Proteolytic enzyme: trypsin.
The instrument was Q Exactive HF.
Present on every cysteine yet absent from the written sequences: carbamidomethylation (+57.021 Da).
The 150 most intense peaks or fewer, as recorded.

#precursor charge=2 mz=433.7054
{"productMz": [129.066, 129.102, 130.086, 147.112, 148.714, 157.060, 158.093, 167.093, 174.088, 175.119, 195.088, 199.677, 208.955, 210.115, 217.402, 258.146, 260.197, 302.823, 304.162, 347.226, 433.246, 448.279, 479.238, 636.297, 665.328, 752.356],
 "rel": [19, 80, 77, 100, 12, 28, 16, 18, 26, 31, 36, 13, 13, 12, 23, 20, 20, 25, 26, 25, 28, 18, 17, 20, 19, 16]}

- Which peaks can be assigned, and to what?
  147.112  y1
260.197  y2
347.226  y3
448.279  y4
665.328  y6
752.356  y7
129.102  y1-H2O
130.086  y1-NH3
174.088  a2

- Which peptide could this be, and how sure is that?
  #1 NSGCTSIK | high, 99%

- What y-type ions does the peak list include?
  y1, y2, y3, y4, y6 and y7.

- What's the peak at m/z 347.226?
  The peak at m/z 347.226 comes from y3, that is, the last 3 residues (SIK), charge 1+.

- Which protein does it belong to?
  Uracil phosphoribosyltransferase (upp, B4EY88, Proteus mirabilis), residues 148 to 155.